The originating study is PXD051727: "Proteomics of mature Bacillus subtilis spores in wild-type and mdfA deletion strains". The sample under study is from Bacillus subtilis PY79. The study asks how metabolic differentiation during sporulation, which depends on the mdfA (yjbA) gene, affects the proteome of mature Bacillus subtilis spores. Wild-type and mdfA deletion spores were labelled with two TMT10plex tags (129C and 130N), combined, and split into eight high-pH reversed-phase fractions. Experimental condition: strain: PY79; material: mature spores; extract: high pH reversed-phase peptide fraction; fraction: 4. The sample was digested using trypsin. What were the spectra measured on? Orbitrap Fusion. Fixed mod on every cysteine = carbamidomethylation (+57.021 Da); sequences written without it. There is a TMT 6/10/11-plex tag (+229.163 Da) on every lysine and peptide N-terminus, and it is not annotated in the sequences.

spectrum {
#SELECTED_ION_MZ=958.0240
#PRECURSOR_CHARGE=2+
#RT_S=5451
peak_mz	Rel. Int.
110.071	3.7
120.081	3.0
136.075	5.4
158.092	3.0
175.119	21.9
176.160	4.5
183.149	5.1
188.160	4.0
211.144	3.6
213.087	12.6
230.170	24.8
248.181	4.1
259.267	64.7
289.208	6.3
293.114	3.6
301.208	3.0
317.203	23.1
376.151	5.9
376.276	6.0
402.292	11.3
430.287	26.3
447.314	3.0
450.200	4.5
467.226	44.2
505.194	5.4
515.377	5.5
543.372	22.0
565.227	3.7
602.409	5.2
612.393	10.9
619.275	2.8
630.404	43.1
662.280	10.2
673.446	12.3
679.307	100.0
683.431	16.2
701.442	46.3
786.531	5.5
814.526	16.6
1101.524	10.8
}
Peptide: SLLSAIPLPDPDYER
Confidence in the match: 99%
PTMs: only the fixed ones; Molecular formula: C84[13C]4H140N19[15N]O27; Mass error: +1.7 ppm; Explained intensity: 84%; Bond coverage: 9 of 14; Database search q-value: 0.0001; Stretches of unproven order: P7-D10, P11-D12, Y13-E14
Peaks accounted for:
y1	175.119
y3	467.226
y5	679.307
y9	1101.524
b1	317.203
b2	430.287
b3	543.372
b4	630.404
b5	701.442
b6	814.526
y1-17	158.092
y3-17	450.200
y4-17	565.227
y5-17	662.280
b4-18	612.393
b5-18	683.431
a1	289.208
a2	402.292
a3	515.377
a4	602.409
a5	673.446
a6	786.531
internal IP-28	183.149
internal IP	211.144
internal PD	213.087
internal YE	293.114
internal PDY	376.151
internal PDYE	505.194
Imm-Y	136.075
tag ion	230.170